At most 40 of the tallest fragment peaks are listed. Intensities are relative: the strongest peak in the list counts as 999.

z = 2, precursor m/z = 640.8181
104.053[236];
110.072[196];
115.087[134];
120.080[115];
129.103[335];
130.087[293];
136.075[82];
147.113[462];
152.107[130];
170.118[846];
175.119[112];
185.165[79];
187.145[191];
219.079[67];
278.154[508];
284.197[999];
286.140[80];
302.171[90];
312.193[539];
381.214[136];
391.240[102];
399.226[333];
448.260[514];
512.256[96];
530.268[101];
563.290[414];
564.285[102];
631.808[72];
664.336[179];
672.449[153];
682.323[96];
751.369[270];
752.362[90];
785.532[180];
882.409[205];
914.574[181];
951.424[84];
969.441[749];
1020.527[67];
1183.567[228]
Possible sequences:
1. PK[hydroxyisobutyryl]SMSTDGLMK, 0.90
Mass error: +5.0 ppm; Bonds covered: 10 of 10; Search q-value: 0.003; Protein match: Citrate synthase, mitochondrial (Cs, Q9CZU6); Protein positions: 449-459; Species: Mus musculus; Measured neutral mass: 1279.622 Da
What each peak is: {"104.053": "immonium M", "129.103": "y_1-H2O", "130.087": "y_1-NH3", "147.113": "y_1", "219.079": "int SM", "278.154": "y_2", "284.197": "a_2", "286.140": "int DGL", "302.171": "int K[hydroxyisobutyryl]S", "312.193": "b_2", "381.214": "b_3-H2O", "391.240": "y_3", "399.226": "b_3", "448.260": "y_4", "512.256": "b_4-H2O", "530.268": "b_4", "563.290": "y_5", "631.808": "precursor-H2O^2", "664.336": "y_6", "751.369": "y_7", "882.409": "y_8", "951.424": "y_9-H2O", "969.441": "y_9", "1183.567": "y_10"}

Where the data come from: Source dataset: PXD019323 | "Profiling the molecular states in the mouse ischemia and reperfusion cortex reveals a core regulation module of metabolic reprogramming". Sample species: Mus musculus. The proteins had been digested by trypsin. MS instrument: Q Exactive Plus | fragmentation: HCD.